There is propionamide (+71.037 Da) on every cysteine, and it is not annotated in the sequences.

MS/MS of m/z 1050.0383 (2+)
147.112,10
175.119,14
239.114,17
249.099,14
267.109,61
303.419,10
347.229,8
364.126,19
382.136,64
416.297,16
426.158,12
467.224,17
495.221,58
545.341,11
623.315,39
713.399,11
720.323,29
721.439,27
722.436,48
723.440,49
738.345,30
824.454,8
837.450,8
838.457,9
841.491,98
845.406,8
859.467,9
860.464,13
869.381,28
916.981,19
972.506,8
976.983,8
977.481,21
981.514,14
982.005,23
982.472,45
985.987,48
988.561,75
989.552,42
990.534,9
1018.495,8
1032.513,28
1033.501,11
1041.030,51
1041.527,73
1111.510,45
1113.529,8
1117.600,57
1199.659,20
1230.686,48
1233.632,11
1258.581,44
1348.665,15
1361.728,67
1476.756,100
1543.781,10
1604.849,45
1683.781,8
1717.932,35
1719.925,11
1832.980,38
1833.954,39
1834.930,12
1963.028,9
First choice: HEDLKDMLEFPAQELRK
Certainty: almost certain, 99%
Modified residues: none
Elemental formula: C92H147N25O29S
Calculated mass: 2098.0517 Da
Precursor error: +4.9 ppm
Matched intensity: 69%
Bond coverage: 13 of 16
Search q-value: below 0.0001
Protein match: Transcription elongation factor SPT5 (SUPT5H, O00267)
Protein positions: 454-470
Species: Homo sapiens
What each peak is:
147.112,10 (y1)
175.119,14 (unassigned)
239.114,17 (a2)
249.099,14 (b2-18)
267.109,61 (b2)
303.419,10 (unassigned)
347.229,8 (unassigned)
364.126,19 (b3-18)
382.136,64 (b3)
416.297,16 (y3)
426.158,12 (unassigned)
467.224,17 (a4)
495.221,58 (b4)
545.341,11 (y4)
623.315,39 (b5)
713.399,11 (unassigned)
720.323,29 (unassigned)
721.439,27 (unassigned)
722.436,48 (unassigned)
723.440,49 (unassigned)
738.345,30 (b6)
824.454,8 (y7-17)
837.450,8 (unassigned)
838.457,9 (unassigned)
841.491,98 (y7)
845.406,8 (unassigned)
859.467,9 (y14^2)
860.464,13 (unassigned)
869.381,28 (b7)
916.981,19 (y15^2)
972.506,8 (y16-18^2)
976.983,8 (b16^2)
977.481,21 (unassigned)
981.514,14 (y16^2)
982.005,23 (unassigned)
982.472,45 (b8)
985.987,48 (unassigned)
988.561,75 (y8)
989.552,42 (unassigned)
990.534,9 (unassigned)
1018.495,8 (unassigned)
1032.513,28 (unassigned)
1033.501,11 (unassigned)
1041.030,51 (parent-18^2)
1041.527,73 (parent-17^2)
1111.510,45 (b9)
1113.529,8 (unassigned)
1117.600,57 (y9)
1199.659,20 (unassigned)
1230.686,48 (y10)
1233.632,11 (unassigned)
1258.581,44 (b10)
1348.665,15 (unassigned)
1361.728,67 (y11)
1476.756,100 (y12)
1543.781,10 (unassigned)
1604.849,45 (y13)
1683.781,8 (b14)
1717.932,35 (y14)
1719.925,11 (unassigned)
1832.980,38 (y15)
1833.954,39 (unassigned)
1834.930,12 (unassigned)
1963.028,9 (unassigned)

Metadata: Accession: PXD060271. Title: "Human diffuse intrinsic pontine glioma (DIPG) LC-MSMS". Taxon: Homo sapiens. Digest: trypsin. For these measurements the instrument was Q Exactive HF and fragmentation was done by HCD.